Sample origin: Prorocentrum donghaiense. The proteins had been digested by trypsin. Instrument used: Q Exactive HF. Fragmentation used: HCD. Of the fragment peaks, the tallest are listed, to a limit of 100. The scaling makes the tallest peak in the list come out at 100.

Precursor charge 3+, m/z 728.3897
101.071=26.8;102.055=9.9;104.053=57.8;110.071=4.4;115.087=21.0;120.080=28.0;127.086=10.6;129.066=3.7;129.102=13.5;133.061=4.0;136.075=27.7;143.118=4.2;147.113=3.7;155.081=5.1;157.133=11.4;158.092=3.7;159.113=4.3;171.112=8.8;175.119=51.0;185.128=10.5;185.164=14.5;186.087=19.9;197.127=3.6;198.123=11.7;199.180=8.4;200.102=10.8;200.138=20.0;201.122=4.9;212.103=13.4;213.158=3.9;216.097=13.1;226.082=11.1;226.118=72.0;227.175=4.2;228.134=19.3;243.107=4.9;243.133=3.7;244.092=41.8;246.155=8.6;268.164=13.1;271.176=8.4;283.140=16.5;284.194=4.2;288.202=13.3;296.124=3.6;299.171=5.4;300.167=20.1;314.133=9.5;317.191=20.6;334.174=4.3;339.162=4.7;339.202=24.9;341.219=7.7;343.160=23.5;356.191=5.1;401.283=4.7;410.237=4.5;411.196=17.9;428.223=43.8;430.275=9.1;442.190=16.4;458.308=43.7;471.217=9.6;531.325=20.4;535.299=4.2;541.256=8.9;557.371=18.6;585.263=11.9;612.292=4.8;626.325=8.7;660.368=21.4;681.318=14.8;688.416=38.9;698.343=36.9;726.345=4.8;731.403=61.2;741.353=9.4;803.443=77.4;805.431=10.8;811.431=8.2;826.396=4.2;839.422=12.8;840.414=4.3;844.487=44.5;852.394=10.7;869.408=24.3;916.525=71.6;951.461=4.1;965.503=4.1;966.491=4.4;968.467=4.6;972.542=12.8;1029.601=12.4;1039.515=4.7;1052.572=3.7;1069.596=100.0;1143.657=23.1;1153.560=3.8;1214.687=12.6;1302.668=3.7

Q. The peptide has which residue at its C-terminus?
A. It is arginine (R).

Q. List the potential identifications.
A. NEVQNILATMPQLAETLAAR (0.99)

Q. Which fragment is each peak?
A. y10+ (1069.596); y7+ (731.403); imm M (104.053); y1+ (175.119); y8+ (844.487); b2+ (244.092); b6+ (698.343); imm Q (101.071); int(PQL) (339.202); b3+ (343.160); y6+ (660.368); y3+ (317.191); y5+ (531.325); y3-NH3+ (300.167); b6-NH3+ (681.318); a2+ (216.097); y9+ (972.542); b5+ (585.263); b2-H2O+ (226.082); imm E (102.055); b4+ (471.217); y4+ (430.275); y2+ (246.155); b7+ (811.431); int(NIL) (341.219); int(QNI) (356.191); int(PQLA) (410.237); b9-NH3+ (966.491); y10++ (535.299); b9-H2O+ (965.503); y1-NH3+ (158.092); y10-NH3+ (1052.572)

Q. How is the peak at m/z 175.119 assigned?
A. What appears at m/z 175.119 is y1+, namely the last residue (R), charge 1+.

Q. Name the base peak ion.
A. That peak, m/z 1069.596, is y10+: the last 10 residues (PQLAETLAAR), charge 1+.